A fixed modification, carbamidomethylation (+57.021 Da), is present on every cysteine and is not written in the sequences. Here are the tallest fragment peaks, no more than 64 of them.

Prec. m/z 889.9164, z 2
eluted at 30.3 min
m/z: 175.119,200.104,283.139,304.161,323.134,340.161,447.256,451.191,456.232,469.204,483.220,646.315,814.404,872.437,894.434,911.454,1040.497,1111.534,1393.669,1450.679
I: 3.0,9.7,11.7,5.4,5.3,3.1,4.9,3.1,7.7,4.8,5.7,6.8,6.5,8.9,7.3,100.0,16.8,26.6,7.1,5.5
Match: AQEGPGQAEPPAAAAEER - firm, 99%
PTMs: none | Bond coverage: 11 of 17 | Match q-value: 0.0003 | Protein match: Na(+)/H(+) exchange regulatory cofactor NHE-RF1 (NHERF1, Q3SZK8) | Taxon: Bos taurus | Measured neutral mass: 1777.818 Da | Order not shown by the fragments: A1-Q2, G6-Q7, P11-A12, A13-E16
Identified fragments: [(175.119, "y1"), (200.104, "b2"), (283.139, "internal PGQ"), (304.161, "y2"), (340.161, "internal GPGQ"), (456.232, "y9^2"), (483.220, "b5"), (646.315, "y6"), (814.404, "y8"), (894.434, "y9-NH3"), (911.454, "y9"), (1040.497, "y10"), (1111.534, "y11"), (1393.669, "y14"), (1450.679, "y15")]

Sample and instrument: The sample material stems from Bos taurus. The study asks how infection with the parasite Theileria annulata changes the protein cargo of extracellular vesicles released by host cells. EV were isolated from a bovine lymphosarcoma cell line (BL20) and the same line infected in vitro with T. annulata (TBL20), with six biological replicates each, and compared by label-free proteomics. Cells incubated 12 h in RPMI with 20% EV-depleted FCS; EV isolated from supernatant by ultracentrifugation, trypsin-digested; nanoLC-MS/MS on Q Exactive HF with Ultimate 3000; label-free quantification in Progenesis QI, Mascot search. Digested with trypsin.